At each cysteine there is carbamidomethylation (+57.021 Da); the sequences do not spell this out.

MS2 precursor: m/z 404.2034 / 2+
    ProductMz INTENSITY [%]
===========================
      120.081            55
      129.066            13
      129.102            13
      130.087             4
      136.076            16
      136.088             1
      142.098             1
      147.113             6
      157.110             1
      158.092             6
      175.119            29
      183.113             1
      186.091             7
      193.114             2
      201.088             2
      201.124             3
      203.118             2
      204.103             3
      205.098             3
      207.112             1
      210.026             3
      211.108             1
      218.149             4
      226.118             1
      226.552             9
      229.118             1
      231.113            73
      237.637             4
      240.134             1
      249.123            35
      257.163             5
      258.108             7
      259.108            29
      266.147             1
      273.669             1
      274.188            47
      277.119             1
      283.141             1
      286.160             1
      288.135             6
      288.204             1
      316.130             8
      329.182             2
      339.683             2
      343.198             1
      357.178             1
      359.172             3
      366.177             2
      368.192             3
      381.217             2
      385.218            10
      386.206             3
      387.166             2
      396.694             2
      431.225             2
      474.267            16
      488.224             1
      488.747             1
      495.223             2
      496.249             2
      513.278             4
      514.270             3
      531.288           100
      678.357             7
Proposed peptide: EFGAEVR
Estimated confidence: firm
Theoretical neutral mass: 806.3923 Da
Precursor mass error: -0.0 ppm
Bond coverage: 5 of 6
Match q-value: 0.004
From protein: Uncharacterized protein (Ferpe_1924, H9UEN0)
Residues: 192-198
Species: Fervidobacterium pennivorans
Peak labels:
ion	m/z
y1+	175.119
y2+	274.188
y4+	474.267
y4++	237.637
y5+	531.288
y5++	266.147
y6+	678.357
y6++	339.683
b2+	277.119
y1-H2O+	157.110
y1-NH3+	158.092
y2-NH3+	257.163
y3-H2O+	385.218
y3-NH3+	386.206
y5-H2O+	513.278
b2-H2O+	259.108
b3-H2O+	316.130
b4-H2O+	387.166
a2+	249.123
int. GA	129.066
int. AE	201.088
int. EV-CO	201.124
int. FG	205.098
int. EV-H2O	211.108
int. EV	229.118
int. GAE	258.108
int. GAEV	357.178
imm. F	120.081

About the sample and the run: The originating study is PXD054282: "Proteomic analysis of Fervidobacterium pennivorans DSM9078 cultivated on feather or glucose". The sample was prepared from Fervidobacterium pennivorans DSM 9078. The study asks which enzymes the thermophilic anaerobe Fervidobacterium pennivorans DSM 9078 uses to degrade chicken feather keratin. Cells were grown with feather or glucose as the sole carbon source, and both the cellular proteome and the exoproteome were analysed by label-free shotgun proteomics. The sample: strain: DSM 9078; genome: CP003260. enzyme=trypsin. These spectra were measured on Orbitrap Exploris 480.